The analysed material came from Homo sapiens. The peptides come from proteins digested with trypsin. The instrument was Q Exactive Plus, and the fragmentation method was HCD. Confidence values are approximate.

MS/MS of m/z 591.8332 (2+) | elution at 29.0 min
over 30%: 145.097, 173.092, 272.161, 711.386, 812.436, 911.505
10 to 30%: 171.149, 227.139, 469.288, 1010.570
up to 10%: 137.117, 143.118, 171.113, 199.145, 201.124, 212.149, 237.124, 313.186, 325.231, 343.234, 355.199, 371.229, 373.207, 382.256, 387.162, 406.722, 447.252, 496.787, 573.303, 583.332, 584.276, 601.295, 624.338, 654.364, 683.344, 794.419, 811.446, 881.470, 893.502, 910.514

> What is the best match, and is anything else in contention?
TAVVTGANSGIGK[+8.0142]
Assignment confidence: very strong
Alternative assignments: n/a

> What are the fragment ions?
212.149 y2; 325.231 y3; 382.256 y4; 469.288 y5; 583.332 y6; 654.364 y7; 711.386 y8; 812.436 y9; 406.722 y9++; 911.505 y10; 1010.570 y11; 173.092 b2; 272.161 b3; 371.229 b4; 137.117 y1-H2O; 794.419 y9-H2O; 893.502 y10-H2O; 447.252 y10-H2O++; 496.787 y11-H2O++; 145.097 a2; 343.234 a4; 143.118 internal-AV-CO; 171.113 internal-AV; 171.149 internal-VV-CO; 199.145 internal-VV; 201.124 internal-VT